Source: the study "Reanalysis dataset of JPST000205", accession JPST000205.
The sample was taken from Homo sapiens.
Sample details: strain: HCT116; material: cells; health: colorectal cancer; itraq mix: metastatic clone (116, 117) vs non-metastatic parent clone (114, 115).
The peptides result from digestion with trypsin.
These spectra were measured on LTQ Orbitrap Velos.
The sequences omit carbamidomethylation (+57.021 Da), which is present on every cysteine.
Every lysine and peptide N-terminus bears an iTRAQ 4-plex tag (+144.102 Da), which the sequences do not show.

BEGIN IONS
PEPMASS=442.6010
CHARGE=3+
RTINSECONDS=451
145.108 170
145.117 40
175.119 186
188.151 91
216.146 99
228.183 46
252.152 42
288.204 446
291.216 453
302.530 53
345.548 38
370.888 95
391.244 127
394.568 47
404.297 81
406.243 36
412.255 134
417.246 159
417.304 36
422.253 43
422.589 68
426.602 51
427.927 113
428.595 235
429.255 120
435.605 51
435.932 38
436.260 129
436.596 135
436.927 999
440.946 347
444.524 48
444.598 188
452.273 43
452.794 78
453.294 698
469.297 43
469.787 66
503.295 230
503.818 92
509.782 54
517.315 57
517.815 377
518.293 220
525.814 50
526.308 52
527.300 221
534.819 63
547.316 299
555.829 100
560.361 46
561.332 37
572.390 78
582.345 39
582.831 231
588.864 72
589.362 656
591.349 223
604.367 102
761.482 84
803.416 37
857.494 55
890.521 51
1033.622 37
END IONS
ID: APRPTRPDK
Probability: 98%
Modified residues: only the fixed ones
Formula: C52[13C]6H100N18[15N]2O15
Backbone bonds with an ion: 5 of 8
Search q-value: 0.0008
Source protein: Large ribosomal subunit protein eL15 (RPL15, P61313)
Protein positions: 39-47
Protein's organism: Homo sapiens
Order not shown by the fragments: P2-R3, P4-R6
Ion assignments: 145.11 [intact tag]; 188.15 [a1]; 216.15 [b1]; 252.15 [y3++]; 291.22 [y1]; 370.89 [y8+++]; 406.24 [y2]; 412.26 [b6++]; 429.26 [y6++]; 436.60 [precursor-H2O+++]; 436.93 [precursor-NH3+++]; 452.27 [b3-NH3]; 469.30 [b3]; 503.30 [y3]; 509.78 [b8-NH3++]; 518.29 [b8++]; 547.32 [y8-NH3++]; 555.83 [y8++]; 857.49 [y6]